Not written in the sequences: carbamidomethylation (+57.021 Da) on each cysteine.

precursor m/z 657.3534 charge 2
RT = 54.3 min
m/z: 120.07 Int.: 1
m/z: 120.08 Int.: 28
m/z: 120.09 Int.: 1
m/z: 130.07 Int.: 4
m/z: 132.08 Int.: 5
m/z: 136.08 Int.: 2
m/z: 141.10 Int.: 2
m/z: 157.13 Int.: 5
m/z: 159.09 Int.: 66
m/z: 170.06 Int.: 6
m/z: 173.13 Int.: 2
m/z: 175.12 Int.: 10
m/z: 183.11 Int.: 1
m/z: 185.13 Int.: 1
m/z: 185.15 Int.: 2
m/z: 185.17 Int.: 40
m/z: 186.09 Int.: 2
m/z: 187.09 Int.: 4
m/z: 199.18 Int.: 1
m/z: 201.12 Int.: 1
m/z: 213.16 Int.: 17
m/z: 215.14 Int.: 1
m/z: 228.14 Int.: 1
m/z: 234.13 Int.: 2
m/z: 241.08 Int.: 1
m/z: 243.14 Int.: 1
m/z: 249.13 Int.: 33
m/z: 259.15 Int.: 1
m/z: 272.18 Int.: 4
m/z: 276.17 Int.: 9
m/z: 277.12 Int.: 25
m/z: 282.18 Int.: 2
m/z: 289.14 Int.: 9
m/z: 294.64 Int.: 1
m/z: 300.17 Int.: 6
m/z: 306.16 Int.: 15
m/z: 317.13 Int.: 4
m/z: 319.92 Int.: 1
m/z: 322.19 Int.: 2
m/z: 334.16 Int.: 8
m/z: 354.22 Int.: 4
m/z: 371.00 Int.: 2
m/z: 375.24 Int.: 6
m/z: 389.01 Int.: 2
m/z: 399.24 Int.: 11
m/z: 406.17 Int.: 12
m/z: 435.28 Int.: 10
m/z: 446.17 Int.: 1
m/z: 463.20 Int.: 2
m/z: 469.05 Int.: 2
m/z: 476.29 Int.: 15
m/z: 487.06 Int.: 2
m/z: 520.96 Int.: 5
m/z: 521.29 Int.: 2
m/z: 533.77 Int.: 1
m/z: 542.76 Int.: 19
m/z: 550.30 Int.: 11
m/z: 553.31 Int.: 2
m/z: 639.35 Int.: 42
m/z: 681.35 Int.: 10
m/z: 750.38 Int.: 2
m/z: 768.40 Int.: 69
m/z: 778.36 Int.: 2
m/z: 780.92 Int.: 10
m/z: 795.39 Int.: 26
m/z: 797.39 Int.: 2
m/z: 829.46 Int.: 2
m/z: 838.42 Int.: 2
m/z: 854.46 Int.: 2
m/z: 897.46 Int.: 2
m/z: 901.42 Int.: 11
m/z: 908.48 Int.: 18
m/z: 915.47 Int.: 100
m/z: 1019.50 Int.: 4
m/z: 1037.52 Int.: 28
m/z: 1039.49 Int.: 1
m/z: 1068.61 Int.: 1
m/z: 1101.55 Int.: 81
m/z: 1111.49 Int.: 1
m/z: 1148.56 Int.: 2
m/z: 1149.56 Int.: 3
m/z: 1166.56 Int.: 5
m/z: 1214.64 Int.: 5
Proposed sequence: VLWFEYTVTR
Est. probability: 99%
PTMs: none
Molecular formula: C64H92N14O16
Calculated mass: 1312.6816 Da
Error: +8.1 ppm
Source protein: Dolichyldiphosphatase 1 (DOLPP1, Q86YN1)
Protein positions: 214-223
Taxon: Homo sapiens
Order taken from the database: none
Ions assigned: 120.08: Imm-F, 136.08: Imm-Y, 159.09: Imm-W, 173.13: internal TV-CO, 175.12: y1, 183.11: internal TV-H2O, 185.17: a2, 201.12: internal TV, 213.16: b2, 249.13: internal FE-CO, 259.15: y2-NH3, 272.18: internal LW-CO, 276.17: y2, 277.12: internal FE, 300.17: internal LW, 306.16: internal WF-CO, 334.16: internal WF, 375.24: y3, 399.24: b3, 463.20: internal WFE, 476.29: y4, 542.76: y8-NH3 2+, 639.35: y5, 750.38: y6-H2O, 768.40: y6, 838.42: b6, 897.46: y7-H2O, 915.47: y7, 1101.55: y8, 1214.64: y9

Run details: The sample was sourced from Homo sapiens. Fragmentation used: HCD.